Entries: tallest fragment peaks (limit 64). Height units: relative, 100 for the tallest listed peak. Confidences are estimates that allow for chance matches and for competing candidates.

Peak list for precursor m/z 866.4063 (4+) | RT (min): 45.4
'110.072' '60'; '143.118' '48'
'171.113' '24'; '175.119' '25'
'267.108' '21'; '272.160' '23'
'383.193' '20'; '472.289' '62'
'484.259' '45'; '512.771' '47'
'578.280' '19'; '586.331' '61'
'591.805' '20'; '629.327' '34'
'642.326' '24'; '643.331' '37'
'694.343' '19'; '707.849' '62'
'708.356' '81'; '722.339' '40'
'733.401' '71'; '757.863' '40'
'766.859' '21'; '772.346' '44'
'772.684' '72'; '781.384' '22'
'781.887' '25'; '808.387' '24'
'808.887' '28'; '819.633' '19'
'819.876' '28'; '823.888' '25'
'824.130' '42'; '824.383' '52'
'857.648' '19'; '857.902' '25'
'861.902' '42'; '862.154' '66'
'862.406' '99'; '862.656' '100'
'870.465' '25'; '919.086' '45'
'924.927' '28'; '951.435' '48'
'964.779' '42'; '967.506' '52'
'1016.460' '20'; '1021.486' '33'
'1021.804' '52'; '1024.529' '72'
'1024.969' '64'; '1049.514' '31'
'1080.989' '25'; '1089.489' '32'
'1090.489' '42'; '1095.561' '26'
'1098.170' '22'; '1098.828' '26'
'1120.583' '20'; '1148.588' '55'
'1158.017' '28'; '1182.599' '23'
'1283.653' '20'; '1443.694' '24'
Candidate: LTEGLHGFHVHEFGDNTAGC[+57.0215]TSAGPHFNPLSR (confidence 0.90)
PTMs: carbamidomethylation on C20
Precursor error: +0.0 ppm
Explained intensity: 59%
Bond coverage: 15 of 31
Source protein: Superoxide dismutase [Cu-Zn] (SOD1, P00441)
Location: 39-70
Protein's organism: Homo sapiens
Precursor neutral mass: 3461.596 Da
Order taken from the database: L1-G4, L5-G7, F8-H9, V10-G14, D15-G19, P29-S31
Interpreted peaks: Imm-H 110.072 | internal-GL-CO 143.118 | internal-GL 171.113 | y1 175.119 | internal-HE 267.108 | b4-H2O 383.193 | y4 472.289 | y8++ 484.259 | y9++ 512.771 | y5 586.331 | y11++ 591.805 | y12++ 642.326 | b7 708.356 | y13++ 722.339 | y6 733.401 | b14++ 781.384 | b14++ isotope 781.887 | y23+++ 824.383 | p-H2O++++ 861.902 | p-NH3++++ 862.154 | p-NH3++++ isotope 862.406 | p-NH3++++ 2nd isotope 862.656 | y7 870.465 | y25+++ 919.086 | y18++ 951.435 | y8 967.506 | y28+++ 1021.486 | y9 1024.529 | b20++ 1090.489 | y10 1095.561 | y11 1182.599 | y12 1283.653 | y13 1443.694

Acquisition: Origin (species): Homo sapiens. Fragmentation was carried out by HCD.